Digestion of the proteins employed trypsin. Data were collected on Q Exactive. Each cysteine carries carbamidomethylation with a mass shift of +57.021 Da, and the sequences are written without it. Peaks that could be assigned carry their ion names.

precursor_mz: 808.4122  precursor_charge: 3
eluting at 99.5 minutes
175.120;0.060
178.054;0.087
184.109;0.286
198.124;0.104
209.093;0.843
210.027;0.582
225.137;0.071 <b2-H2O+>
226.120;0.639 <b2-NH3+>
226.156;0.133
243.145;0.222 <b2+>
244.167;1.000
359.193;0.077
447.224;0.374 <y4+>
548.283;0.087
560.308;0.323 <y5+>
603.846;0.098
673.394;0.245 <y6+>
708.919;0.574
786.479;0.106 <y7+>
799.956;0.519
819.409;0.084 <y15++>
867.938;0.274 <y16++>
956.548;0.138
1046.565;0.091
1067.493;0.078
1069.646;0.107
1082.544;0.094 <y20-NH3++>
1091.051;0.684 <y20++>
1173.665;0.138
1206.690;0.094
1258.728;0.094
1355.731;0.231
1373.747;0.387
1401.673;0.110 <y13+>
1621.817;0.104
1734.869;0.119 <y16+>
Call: NKPTFTPHVDDGDNVIIINADK
Reliability: high, 90%
Lower-ranked matches: -
Modified residues: none
Theoretical neutral mass: 2422.2129 Da
Precursor error: +0.8 ppm
Intensity explained: 36%
Bonds covered: 8 of 21
Observed mass: 2422.215 Da
Stretches of unproven order: N1-K2, P3-T6, H8-V9, D10-V15, N19-K22
Further peaks fit a co-eluting peptide: EAPIHLSNLALVDPK (2+, m/z 808.95): y2+ 244.167, y3+ 359.193, b5+ 548.283, y9+ 956.548, b10+ 1046.565, y11+ 1206.690, b12+ 1258.728, b13+ 1373.747